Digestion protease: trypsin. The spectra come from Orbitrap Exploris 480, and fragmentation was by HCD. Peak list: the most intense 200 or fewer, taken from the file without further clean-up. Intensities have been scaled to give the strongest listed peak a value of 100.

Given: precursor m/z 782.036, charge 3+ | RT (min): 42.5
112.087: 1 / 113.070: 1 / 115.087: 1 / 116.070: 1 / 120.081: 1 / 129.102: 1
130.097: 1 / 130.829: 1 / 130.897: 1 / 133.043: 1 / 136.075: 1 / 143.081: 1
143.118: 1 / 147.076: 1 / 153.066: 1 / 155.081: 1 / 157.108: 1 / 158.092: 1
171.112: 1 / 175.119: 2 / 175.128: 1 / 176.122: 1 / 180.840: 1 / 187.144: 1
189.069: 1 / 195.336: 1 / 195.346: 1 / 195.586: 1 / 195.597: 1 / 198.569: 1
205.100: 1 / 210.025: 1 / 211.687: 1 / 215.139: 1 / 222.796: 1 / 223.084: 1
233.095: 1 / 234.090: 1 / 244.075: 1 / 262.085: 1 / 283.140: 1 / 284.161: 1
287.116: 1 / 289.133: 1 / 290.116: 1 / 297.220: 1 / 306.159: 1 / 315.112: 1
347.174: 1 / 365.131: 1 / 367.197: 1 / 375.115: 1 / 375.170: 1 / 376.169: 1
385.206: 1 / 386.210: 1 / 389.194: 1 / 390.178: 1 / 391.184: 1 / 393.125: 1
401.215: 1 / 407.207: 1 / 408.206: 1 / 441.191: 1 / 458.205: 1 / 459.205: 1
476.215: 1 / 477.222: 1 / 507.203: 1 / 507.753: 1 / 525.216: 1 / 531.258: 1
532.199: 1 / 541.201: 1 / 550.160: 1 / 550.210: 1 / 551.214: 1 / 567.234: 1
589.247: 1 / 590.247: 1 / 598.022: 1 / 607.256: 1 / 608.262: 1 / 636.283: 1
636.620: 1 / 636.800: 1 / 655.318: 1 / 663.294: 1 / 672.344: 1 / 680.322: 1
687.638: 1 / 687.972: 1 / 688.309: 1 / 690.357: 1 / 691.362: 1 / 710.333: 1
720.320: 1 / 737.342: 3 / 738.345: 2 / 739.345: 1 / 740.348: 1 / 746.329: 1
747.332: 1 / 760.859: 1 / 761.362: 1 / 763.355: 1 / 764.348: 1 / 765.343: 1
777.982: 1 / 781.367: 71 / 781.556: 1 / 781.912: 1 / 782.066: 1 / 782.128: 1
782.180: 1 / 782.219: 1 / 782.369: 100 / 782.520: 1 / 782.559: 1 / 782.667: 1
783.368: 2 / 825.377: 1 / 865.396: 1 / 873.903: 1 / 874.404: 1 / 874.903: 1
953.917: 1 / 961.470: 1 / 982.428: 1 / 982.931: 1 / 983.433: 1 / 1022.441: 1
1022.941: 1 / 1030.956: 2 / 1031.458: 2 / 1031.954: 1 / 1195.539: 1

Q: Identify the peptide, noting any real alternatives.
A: VAIPGC(+57.02)PETFEEPQEQSNRR (almost certain)

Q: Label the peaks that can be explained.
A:
| m/z | ion |
|---|---|
| 112.087 | imm(R-NH3) |
| 120.081 | imm(F) |
| 133.043 | imm(C(cam)) |
| 143.118 | a2 |
| 157.108 | y1-H2O |
| 158.092 | y1-NH3 |
| 171.112 | b2 |
| 175.119 | y1 |
| 176.122 | y1 13C |
| 315.112 | int PGC(+57.02) |
| 507.753 | y8^2 |
| 636.800 | y10^2 |
| 687.638 | y17^3 |
| 687.972 | y17^3 13C |
| 688.309 | y17^3 13C2 |
| 710.333 | y11^2 |
| 760.859 | y12^2 |
| 761.362 | y12^2 13C |
| 825.377 | y13^2 |
| 865.396 | y14-NH3^2 |
| 873.903 | y14^2 |
| 874.404 | y14^2 13C |
| 874.903 | y14^2 13C2 |
| 953.917 | y15^2 |
| 982.428 | y16^2 |
| 982.931 | y16^2 13C |
| 983.433 | y16^2 13C2 |
| 1022.441 | y17-NH3^2 |
| 1022.941 | y17-NH3^2 13C |
| 1030.956 | y17^2 |
| 1031.458 | y17^2 13C |
| 1031.954 | y17^2 13C2 |